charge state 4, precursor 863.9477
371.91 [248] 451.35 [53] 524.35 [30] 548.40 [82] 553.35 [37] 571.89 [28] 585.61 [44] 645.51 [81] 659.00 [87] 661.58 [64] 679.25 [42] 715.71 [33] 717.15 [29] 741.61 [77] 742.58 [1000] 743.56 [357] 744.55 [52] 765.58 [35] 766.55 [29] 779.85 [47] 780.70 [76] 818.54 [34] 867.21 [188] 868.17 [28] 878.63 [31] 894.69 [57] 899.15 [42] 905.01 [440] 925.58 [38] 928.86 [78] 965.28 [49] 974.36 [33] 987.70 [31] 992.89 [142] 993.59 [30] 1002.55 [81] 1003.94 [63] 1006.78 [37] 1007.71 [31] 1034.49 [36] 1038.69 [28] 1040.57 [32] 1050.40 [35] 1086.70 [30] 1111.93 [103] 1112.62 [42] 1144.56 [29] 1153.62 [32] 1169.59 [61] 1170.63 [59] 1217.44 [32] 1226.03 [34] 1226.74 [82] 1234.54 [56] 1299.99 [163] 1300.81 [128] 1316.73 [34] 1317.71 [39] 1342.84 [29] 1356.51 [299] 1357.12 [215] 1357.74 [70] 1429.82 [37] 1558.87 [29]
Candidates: {"(itraq8)-TFPVQEYFLEDC(cam)IQM(ox)TQFIPPPK(itraq8)": 0.99}
Mods: an iTRAQ 8-plex tag on the N-terminus, carbamidomethylation on C12, oxidation on M15 and an iTRAQ 8-plex tag on K23
Backbone bonds with an ion: 12 of 22
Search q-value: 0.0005
From protein: ATP-dependent RNA helicase A (Dhx9, A0A8I6ABZ7)
Protein positions: 570-592
Measured neutral mass: 3451.762 Da
Order not fixed by the main ion series: T1-F2, P3-Y7, D11-M15, T16-Q17
Ions assigned: 371.91 is y4++, 451.35 is y1, 548.40 is y2, 553.35 is b2, 645.51 is y3, 659.00 is b8++, 742.58 is y4, 743.56 is y4 isotope, 1002.55 is y6, 1111.93 is b15++, 1169.59 is b7, 1299.99 is b18++, 1316.73 is b8, 1356.51 is b19++, 1429.82 is b9, 1558.87 is b10

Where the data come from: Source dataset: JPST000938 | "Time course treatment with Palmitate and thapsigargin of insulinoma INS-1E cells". Organism of origin: Rattus rattus. Experimental condition: material: INS-1E insulinoma cells; strain: INS-1E. Protein cleavage by trypsin. Mass spectrometer: LTQ Orbitrap Velos. Fragmentation method: CID. Fragment m/z values are accurate only to about 0.5.